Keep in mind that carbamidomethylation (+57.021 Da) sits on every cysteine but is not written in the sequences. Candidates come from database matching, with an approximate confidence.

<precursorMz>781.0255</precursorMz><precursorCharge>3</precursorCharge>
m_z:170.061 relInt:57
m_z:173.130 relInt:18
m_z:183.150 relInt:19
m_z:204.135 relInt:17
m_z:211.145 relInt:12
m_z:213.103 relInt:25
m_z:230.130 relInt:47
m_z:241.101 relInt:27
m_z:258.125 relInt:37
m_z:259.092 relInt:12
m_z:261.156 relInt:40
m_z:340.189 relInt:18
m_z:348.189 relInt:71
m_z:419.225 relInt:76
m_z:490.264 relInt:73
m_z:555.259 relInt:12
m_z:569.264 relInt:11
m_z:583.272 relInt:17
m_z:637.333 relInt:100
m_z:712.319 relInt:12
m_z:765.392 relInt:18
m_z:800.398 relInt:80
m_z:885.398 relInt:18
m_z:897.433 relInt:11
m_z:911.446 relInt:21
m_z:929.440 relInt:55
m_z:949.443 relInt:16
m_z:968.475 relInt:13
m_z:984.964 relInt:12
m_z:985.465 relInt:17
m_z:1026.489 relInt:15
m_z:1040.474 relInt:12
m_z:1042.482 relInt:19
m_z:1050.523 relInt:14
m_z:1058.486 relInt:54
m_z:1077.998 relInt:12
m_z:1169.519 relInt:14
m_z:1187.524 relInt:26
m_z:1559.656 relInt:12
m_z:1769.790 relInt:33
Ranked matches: {"WAN(+0.98)AKPLENEEEEYFAASGGK": 0.98}
PTMs: deamidation on N3 | Matched intensity: 83% | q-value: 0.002 | Protein: Hyaluronan/mRNA-binding protein domain-containing protein (FUG_LOCUS103866, A0A4E9E6Y0) | Protein positions: 212-232
Interpreted peaks: PL-CO internal = 183.15; y2 = 204.14; PL internal = 211.15; a2 = 230.13; b2 = 258.13; EE internal = 259.09; y3 = 261.16; PLE internal = 340.19; y4 = 348.19; y5 = 419.23; y6 = 490.26; b5-NH3 = 555.26; b10-NH3++ = 569.26; PLENE internal = 583.27; y7 = 637.33; PLENEE internal = 712.32; b7-NH3 = 765.39; y8 = 800.40; y16++ = 885.40; y9 = 929.44; y17++ = 949.44; y18++ = 984.96; y18++ iso1 = 985.47; y10-H2O = 1040.47; y19++ = 1042.48; y10 = 1058.49; y20++ = 1078.00; y11-H2O = 1169.52; y11 = 1187.52; y14 = 1559.66; y16 = 1769.79

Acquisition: The material is from Fusarium graminearum. Stress granule-enriched fraction separated by SDS-PAGE; bands excised and trypsin digested; EASY-nLC-1000 with PepMap C18, 90 min gradient; Q Exactive, positive mode, data-dependent top-10 HCD. Experimental condition: extract: stress granule-enriched fraction. enzyme=trypsin. Mass spectrometer used: Q Exactive.